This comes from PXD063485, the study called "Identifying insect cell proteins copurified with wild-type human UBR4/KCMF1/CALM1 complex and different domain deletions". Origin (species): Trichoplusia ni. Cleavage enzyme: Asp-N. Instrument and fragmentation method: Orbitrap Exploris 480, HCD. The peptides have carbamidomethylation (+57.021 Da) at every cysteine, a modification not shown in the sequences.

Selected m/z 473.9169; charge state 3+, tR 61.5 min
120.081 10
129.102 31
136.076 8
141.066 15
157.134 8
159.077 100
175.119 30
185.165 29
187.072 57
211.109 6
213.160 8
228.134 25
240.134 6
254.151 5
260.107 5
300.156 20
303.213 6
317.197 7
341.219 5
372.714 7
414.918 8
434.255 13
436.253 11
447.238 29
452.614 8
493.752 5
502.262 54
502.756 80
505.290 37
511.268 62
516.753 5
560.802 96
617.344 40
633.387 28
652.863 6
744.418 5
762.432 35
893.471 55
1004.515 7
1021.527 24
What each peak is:
y1+ +R	175.12
y2+ +K	303.21
y3+ +M	434.26
y4+ +A	505.29
y5+ +K	633.39
y5++	317.20
y6+ +E	762.43
y7+ +M	893.47
y7++	447.24
y8+ +Q	1021.53
y8++	511.27
y9++ +V	560.80
y10++ +L	617.34
y11++ +A	652.86
b2+ +DA	187.07
b3+ +L	300.16
b9++	493.75
y6-H2O+	744.42
y6-H2O++	372.71
y8-H2O++	502.26
y8-NH3++	502.76
a2+	159.08
int LV-CO	185.17
int LV	213.16
int VQ	228.13
int QM	260.11
int LVQ	341.22
Top candidate: DALVQMEKAMKR
Conf.: 99%
Monoisotopic mass: 1418.7374 Da
Error: -6.0 ppm
Matched intensity: 87%
Backbone bonds with an ion: 11 of 11
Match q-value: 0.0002
Taxon: Trichoplusia ni
Order taken from the database: none